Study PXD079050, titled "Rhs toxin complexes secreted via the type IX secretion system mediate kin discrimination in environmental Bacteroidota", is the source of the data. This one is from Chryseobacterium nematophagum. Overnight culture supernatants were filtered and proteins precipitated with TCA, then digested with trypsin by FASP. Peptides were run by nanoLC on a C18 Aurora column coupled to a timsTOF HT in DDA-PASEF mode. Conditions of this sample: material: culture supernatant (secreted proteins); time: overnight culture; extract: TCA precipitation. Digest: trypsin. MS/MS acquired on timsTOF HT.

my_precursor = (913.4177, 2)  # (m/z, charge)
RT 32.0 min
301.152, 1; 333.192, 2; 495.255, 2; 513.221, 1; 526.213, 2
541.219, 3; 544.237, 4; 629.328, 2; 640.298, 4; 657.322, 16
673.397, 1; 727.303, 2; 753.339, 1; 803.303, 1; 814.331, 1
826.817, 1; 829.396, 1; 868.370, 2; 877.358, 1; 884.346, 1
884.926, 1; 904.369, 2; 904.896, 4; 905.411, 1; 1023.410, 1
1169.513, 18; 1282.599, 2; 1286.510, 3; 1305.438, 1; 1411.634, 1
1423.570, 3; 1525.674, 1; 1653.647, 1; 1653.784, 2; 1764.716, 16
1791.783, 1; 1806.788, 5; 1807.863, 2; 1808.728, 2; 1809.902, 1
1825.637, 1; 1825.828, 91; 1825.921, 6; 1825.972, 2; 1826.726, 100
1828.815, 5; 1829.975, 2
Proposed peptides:
* GDKNELPGFDEENYAK - 0.99
Mods: none
Precursor error: +2.3 ppm
Matched intensity: 46%
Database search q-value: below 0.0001
Neutral mass: 1824.821 Da
Residues whose order the peaks leave open: G1-D2, P7-F9, N13-K16
What each peak is: y4 495.255 | y6 753.339 | y7 868.370 | y10 1169.513 | y11 1282.599 | y12 1411.634 | y13 1525.674 | y14 1653.784 | b3 301.152 | b5 544.237 | b6 657.322 | b6-NH3 640.298 | a6 629.328 | prec-NH3²⁺ 904.896 | prec 1825.828